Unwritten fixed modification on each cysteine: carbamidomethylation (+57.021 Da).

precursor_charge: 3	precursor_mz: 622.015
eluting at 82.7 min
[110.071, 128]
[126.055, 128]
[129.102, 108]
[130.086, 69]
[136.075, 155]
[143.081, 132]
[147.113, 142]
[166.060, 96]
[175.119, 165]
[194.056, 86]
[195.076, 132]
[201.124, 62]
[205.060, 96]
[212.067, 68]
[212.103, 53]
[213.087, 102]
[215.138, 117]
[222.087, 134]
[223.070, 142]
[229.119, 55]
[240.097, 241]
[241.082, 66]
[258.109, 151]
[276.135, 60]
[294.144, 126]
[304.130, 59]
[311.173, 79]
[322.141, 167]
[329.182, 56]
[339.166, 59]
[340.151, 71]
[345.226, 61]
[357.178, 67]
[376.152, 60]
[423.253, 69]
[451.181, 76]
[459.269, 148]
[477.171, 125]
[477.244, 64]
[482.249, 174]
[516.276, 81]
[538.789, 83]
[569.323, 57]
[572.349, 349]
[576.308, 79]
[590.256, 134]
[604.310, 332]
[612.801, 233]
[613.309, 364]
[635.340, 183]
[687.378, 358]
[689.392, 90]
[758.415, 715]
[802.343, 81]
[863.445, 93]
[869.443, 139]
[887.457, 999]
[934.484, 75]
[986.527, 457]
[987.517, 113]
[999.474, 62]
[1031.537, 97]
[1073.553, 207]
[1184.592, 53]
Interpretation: unknown
Observed mass: 1863.023 Da

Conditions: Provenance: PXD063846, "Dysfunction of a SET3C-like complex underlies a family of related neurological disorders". The sample comes from Mus musculus. Immunoprecipitation of tagged baits from transfected human 293 cells; in-gel or FASP trypsin digestion; nanoLC on 50 cm EASY-Spray C18 column, 190 min gradient; Orbitrap Fusion Lumos DDA or Orbitrap Exploris 480 DIA; MaxQuant. Conditions of this sample: strain: Flp-In T-REx 293; material: cells; genotype: TBLR1 knockout; treatment: bait: wild-type TBLR1-mCherry. Digestion enzyme: trypsin. The technique used to fragment the peptides was HCD.